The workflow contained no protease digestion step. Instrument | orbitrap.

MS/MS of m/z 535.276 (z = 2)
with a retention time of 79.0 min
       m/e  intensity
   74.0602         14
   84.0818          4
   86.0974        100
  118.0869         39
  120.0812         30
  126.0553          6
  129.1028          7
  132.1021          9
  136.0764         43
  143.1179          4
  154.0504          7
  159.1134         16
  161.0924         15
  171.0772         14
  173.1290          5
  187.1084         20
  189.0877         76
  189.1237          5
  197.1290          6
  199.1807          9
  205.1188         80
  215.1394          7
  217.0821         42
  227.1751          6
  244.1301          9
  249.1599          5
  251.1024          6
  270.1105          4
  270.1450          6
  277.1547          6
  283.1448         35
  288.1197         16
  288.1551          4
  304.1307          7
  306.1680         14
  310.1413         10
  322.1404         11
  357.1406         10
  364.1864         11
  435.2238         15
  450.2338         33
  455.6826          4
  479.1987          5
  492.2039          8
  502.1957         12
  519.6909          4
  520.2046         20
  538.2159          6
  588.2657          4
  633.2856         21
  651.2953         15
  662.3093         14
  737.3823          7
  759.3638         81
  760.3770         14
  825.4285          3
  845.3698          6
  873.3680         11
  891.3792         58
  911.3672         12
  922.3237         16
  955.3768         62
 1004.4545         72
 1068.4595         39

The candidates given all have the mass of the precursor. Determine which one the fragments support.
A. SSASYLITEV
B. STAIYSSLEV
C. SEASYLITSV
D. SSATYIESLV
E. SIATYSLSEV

C, SEASYLITSV. Matched b and y ion counts: 1 for A, 2 for B, 7 for C, 1 for D and 1 for E.

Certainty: 99%
What each peak is: 74.06 = immonium T, 86.10 = immonium L/I, 118.09 = y1, 136.08 = immonium Y, 187.11 = y2-18, 189.09 = a2, 197.13 = internal IT-18, 199.18 = internal LI-28, 205.12 = y2, 215.14 = internal IT, 217.08 = b2, 227.18 = internal LI, 249.16 = internal YL-28, 251.10 = internal SY, 270.11 = b3-18, 277.15 = internal YL, 288.12 = b3, 288.16 = y3-18, 304.13 = internal ASY-18, 306.17 = y3, 322.14 = internal ASY, 357.14 = b4-18, 364.19 = internal SYL, 435.22 = internal ASYL, 520.20 = b5-18, 538.22 = b5, 633.29 = b6-18, 651.30 = b6